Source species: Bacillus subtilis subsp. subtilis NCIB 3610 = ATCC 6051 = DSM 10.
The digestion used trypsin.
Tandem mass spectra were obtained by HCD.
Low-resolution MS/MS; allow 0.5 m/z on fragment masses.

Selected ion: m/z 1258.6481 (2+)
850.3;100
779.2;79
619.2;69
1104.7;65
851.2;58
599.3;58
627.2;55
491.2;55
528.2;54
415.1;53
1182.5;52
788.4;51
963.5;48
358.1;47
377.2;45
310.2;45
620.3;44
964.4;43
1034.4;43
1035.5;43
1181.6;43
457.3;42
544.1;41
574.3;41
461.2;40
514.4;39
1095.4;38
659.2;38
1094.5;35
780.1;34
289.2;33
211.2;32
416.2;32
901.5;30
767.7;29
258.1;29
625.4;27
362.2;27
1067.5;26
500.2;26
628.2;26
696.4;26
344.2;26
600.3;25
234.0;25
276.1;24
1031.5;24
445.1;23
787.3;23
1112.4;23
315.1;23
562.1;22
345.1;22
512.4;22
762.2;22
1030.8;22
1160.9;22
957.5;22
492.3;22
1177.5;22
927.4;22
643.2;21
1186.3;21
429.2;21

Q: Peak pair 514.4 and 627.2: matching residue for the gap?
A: Taking the difference yields 112.8, in agreement with leucine or isoleucine (L/I), residue mass 113.1.

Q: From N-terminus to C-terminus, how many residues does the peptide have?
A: Its length is 23 residues.

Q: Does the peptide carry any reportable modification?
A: Yes, record carbamidomethylation on C7 and carbamidomethylation on C17.

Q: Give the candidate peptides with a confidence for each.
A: {"VPLFGIC(cam)LGHQLFALAC(cam)GANTEK": "99%"}

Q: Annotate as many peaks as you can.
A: 258.1 -> y2-H2O+ | 276.1 -> y2+ | 310.2 -> b3+ | 377.2 -> y3+ | 429.2 -> a4+ | 457.3 -> b4+ | 491.2 -> y4+ | 492.3 -> y4+ iso1 | 514.4 -> b5+ | 562.1 -> y5+ | 619.2 -> y6+ | 627.2 -> b6+ | 628.2 -> b6+ iso1 | 779.2 -> y7+ | 780.1 -> y7+ iso1 | 787.3 -> b7+ | 850.3 -> y8+ | 851.2 -> y8+ iso1 | 957.5 -> b9+ | 963.5 -> y9+ | 1030.8 -> y19++ | 1034.4 -> y10+ | 1094.5 -> b10+ | 1160.9 -> y21++ | 1181.6 -> y11+

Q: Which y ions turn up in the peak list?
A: y2, y3, y4, y5, y6, y7, y8, y9, y10, y11, y19 and y21.

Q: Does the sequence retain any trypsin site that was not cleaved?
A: Missed sites: 0.

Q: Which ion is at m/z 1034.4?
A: m/z 1034.4 is y10+: the last 10 residues (ALACGANTEK), charge 1+.

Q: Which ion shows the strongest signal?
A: The peak at m/z 850.3 is y8+: the last 8 residues (ACGANTEK), charge 1+.